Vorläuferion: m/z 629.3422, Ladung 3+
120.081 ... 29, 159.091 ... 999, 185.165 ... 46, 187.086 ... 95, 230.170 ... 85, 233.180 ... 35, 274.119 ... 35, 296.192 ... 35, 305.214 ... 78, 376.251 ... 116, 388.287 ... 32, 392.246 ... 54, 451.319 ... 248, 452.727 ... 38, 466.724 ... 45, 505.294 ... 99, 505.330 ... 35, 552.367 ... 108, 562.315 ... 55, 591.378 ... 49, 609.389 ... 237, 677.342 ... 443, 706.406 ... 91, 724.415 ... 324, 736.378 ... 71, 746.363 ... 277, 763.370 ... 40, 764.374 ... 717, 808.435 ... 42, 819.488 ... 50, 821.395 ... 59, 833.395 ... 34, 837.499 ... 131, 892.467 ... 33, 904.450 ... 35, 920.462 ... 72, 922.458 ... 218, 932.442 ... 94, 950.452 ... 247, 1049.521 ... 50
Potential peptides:
1. (+304.21)-AEGDSWVLN(+0.98)GTK(+304.21) (very high, 99%)
Theoretical neutral mass: 1885.0078 Da | Error: -1.6 ppm | Backbone bonds with an ion: 11 of 11 | Protein's organism: Homo sapiens | Observed mass: 1885.005 Da | Order taken from the database: none
Matched peaks: 451.319 [y1] | 552.367 [y2] | 609.389 [y3] | 724.415 [y4] | 837.499 [y5] | 376.251 [b1] | 505.294 [b2] | 562.315 [b3] | 677.342 [b4] | 764.374 [b5] | 950.452 [b6] | 1049.521 [b7] | 591.378 [y3-H2O] | 296.192 [y3-H2O 2+] | 706.406 [y4-H2O] | 819.488 [y5-H2O] | 746.363 [b5-H2O] | 932.442 [b6-H2O] | 736.378 [a5] | 922.458 [a6] | 274.119 [internal SW] | 159.091 [imm W] | 305.214 [tag ion]

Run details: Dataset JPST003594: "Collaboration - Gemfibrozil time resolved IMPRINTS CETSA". Sample from Homo sapiens. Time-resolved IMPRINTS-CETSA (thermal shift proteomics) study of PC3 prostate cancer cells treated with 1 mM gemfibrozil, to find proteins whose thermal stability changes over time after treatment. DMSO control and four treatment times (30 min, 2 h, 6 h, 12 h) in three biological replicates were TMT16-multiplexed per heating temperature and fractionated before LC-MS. Sample conditions: strain: PC3; fraction: 7. Proteolysis: trypsin. MS instrument: Q Exactive | fragmentation: HCD.